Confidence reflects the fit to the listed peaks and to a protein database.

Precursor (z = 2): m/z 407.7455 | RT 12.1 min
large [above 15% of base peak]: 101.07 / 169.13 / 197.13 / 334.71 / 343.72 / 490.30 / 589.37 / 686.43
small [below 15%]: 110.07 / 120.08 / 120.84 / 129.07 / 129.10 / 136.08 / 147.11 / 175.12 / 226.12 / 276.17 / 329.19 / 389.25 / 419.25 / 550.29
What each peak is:
175.12: y1 +R
276.17: y2 +T
389.25: y3 +L
490.30: y4 +T
589.37: y5 +V
686.43: y6 +P
343.72: y6++
129.07: b2 +GA
226.12: b3 +P
334.71: y6-H2O++
101.07: a2
169.13: internal PV-CO
197.13: internal PV
Peptide: GAPVTLTR, probability 0.99
Chemical formula: C35H63N11O11; Theoretical neutral mass: 813.4709 Da; Precursor error: +6.9 ppm

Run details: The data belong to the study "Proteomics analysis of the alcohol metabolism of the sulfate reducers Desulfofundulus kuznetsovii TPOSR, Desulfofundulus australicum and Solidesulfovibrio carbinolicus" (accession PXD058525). Conditions of this sample: material: cells; genotype: wild type; treatment: electron donor: ethanol; dose: 20 mM; medium: sulfate basal medium with cobalt and vitamin B12; time: mid-exponential phase. The proteins underwent trypsin digestion. Fragmentation by HCD; spectra measured on Orbitrap Exploris 480.